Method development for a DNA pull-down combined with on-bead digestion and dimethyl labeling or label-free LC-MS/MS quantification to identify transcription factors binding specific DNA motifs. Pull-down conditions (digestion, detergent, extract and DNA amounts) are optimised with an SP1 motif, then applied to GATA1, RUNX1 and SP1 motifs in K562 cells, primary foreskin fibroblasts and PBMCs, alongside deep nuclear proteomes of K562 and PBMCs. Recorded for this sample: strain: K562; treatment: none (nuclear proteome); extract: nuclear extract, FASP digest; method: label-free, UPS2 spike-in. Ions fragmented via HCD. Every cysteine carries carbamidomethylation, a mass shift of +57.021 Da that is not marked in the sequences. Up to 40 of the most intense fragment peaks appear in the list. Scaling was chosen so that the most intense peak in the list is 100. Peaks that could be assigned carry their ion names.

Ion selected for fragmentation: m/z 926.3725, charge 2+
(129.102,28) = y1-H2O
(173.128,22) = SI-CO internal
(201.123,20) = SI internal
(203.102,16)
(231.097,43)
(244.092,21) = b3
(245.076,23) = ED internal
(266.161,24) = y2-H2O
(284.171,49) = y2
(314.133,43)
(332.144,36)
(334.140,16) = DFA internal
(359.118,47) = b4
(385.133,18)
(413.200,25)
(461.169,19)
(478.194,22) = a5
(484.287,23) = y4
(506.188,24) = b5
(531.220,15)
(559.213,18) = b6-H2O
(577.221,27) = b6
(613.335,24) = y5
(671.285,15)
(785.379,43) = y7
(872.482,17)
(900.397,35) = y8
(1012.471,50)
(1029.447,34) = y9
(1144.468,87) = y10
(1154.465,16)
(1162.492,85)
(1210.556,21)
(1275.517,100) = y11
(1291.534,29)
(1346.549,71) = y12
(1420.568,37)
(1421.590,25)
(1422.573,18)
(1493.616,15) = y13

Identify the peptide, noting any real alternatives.
GGEDFAMDEDGDESIHK (99%)

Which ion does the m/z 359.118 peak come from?
Peak at m/z 359.118, assigned b4: the first 4 residues (GGED), charge 1+.

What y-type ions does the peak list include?
y2, y4, y5, y7, y8, y9, y10, y11, y12 and y13.